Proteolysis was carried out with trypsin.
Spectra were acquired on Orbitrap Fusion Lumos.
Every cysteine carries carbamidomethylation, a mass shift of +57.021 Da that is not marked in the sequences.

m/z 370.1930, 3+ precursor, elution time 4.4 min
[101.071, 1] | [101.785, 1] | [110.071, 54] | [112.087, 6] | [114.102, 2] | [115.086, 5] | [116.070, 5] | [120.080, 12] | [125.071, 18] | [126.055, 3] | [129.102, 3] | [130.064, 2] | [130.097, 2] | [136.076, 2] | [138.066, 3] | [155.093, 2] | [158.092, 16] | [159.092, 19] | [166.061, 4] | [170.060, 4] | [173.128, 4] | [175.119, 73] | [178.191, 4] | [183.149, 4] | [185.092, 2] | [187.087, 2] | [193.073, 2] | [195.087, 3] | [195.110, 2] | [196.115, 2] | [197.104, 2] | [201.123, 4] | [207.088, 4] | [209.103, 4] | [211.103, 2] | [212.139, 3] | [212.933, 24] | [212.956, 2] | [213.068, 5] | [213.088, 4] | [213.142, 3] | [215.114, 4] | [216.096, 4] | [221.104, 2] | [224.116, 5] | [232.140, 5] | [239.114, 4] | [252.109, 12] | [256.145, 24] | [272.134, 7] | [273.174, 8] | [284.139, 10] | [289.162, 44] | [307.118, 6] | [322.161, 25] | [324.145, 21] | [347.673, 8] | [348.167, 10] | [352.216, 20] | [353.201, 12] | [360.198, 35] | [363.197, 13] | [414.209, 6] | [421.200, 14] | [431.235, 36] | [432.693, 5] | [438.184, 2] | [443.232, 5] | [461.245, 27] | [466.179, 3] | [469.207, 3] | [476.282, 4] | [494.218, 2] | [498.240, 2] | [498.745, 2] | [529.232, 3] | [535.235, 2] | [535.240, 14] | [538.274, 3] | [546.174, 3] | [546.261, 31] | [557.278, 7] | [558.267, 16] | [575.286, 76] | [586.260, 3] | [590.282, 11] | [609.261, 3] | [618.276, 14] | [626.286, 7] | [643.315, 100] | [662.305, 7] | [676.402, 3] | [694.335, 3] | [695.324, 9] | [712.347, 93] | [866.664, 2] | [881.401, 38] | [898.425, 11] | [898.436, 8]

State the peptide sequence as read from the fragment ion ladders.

The precursor ion (m/z 370.1930, charge 3+) has a neutral mass of 1107.557 Da.

Reading the y ions from the C-terminus, with water plus a proton (19.018) as the start:
y1 175.119: +156.101 = R
y2 232.140: +57.021 = G
y3 289.162: +57.022 = G
y4 360.198: +71.036 = A
y5 461.245: +101.047 = T
y6 575.286: +114.041 = N
y7 712.347: +137.061 = H
y8 898.425: +186.078 = W
From the last y ion to the intact peptide (MH+): 210.14 = a gap, perhaps L/I + P

Together the steps give <gap 210.14>WHNTAGGR, with each open stretch written as its mass.

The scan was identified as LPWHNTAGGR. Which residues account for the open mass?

Gap 210.14 -> LP (210.137)
Calculated mass 1107.557 Da; observed 1107.557 Da.

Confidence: very high, 99%
Interpreted peaks:
* 110.071 = imm(H)
* 112.087 = imm(R-NH3)
* 158.092 = y1-NH3
* 159.092 = imm(W)
* 175.119 = y1
* 183.149 = a2
* 215.114 = y2-NH3
* 216.096 = int. NT
* 232.140 = y2
* 252.109 = int. HN
* 256.145 = int. PW-CO
* 272.134 = y3-NH3
* 284.139 = int. PW
* 289.162 = y3
* 324.145 = int. WH
* 347.673 = y7-H2O^2
* 348.167 = y7-NH3^2
* 360.198 = y4
* 421.200 = int. PWH
* 438.184 = int. WHN
* 443.232 = y5-H2O
* 461.245 = y5
* 498.240 = y9^2
* 498.745 = y9^2 iso1
* 535.240 = int. PWHN
* 557.278 = y6-H2O
* 558.267 = y6-NH3
* 575.286 = y6
* 694.335 = y7-H2O
* 695.324 = y7-NH3
* 712.347 = y7
* 881.401 = y8-NH3
* 898.425 = y8